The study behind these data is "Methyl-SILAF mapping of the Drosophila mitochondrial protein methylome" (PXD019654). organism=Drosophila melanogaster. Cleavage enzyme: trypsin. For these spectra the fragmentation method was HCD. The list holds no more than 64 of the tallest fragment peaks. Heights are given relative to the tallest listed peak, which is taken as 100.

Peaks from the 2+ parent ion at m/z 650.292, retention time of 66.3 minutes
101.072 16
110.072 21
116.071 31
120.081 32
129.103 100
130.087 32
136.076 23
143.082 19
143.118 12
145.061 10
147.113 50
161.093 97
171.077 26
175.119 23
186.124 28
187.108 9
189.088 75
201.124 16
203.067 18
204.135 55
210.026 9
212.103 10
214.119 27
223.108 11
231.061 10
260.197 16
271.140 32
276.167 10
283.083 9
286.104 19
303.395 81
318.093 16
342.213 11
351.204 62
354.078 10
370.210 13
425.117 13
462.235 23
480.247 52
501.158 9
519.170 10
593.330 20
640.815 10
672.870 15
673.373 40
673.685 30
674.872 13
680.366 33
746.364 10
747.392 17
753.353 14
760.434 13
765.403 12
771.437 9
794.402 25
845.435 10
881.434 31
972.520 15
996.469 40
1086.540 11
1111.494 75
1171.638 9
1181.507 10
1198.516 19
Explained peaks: 147.113 is y1, 204.135 is y2, 351.204 is y3, 480.247 is y4, 593.330 is y5, 680.366 is y6, 794.402 is y7, 881.434 is y8, 996.469 is y9, 1111.494 is y10, 1198.516 is y11, 189.088 is b2, 129.103 is y1-18, 130.087 is y1-17, 186.124 is y2-18, 187.108 is y2-17, 462.235 is y4-18, 1181.507 is y11-17, 171.077 is b2-18, 286.104 is b3-18, 161.093 is a2, 201.124 is internal SI, 203.067 is internal SD, 231.061 is internal DD, 318.093 is internal SDD, 120.081 is immonium F
Peptide candidates:
#1 TSDDSNSIEFGK (0.99)
Mods: none | Share of listed intensity explained: 60% | Cleavages seen: 11 of 11 | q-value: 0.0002 | Protein's organism: Drosophila melanogaster | Precursor neutral mass: 1298.569 Da